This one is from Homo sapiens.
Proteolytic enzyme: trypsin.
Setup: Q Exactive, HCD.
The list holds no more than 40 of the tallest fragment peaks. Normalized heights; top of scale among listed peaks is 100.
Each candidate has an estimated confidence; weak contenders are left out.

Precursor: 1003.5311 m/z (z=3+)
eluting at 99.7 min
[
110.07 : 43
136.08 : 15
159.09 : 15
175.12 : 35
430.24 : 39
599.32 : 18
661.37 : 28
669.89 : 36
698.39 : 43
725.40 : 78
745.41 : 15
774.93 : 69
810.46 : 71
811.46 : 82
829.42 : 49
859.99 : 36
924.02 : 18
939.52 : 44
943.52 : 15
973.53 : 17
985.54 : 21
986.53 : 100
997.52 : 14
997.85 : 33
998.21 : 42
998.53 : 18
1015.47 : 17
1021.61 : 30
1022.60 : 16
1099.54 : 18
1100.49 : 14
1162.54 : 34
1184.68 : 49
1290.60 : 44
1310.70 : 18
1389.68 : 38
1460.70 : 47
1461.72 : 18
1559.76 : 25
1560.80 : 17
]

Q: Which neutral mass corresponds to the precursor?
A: Neutral mass = 3 × (m/z − 1.00728) = 3007.571 Da.

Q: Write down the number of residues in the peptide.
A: Peptide length = 26 residues.

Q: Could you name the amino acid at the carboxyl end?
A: R (arginine).

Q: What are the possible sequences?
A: AREDLLLPIYHQVAVQFADFHDTPGR
Match probability: 90%
Close rivals: none found

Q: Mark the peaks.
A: y_1 175.12 | y_4 430.24 | y_7 829.42 | y_9 1015.47 | y_10 1162.54 | y_11 1290.60 | y_12 1389.68 | y_13 1460.70 | y_14 1559.76 | y_19 2+ 1099.54 | b_6 698.39 | b_7 811.46 | b_9 1021.61 | b_10 1184.68 | b_11 2+ 661.37 | b_12 2+ 725.40 | b_13 2+ 774.93 | b_14 2+ 810.46 | b_15 2+ 859.99 | b_16 2+ 924.02 | p-H2O 3+ 997.52 | p-NH3 3+ 997.85 | immonium H 110.07 | immonium Y 136.08

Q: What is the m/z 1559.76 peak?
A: The peak at m/z 1559.76 is assigned to y_14, which represents the last 14 residues (VAVQFADFHDTPGR), charge 1+.

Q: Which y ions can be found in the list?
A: y1, y4, y7, y9, y10, y11, y12, y13, y14 and y19.

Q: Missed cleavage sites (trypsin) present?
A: 1, C-terminal to R2.

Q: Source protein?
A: Acetyl-CoA carboxylase 2 (ACACB, O00763), residues 2281 to 2306.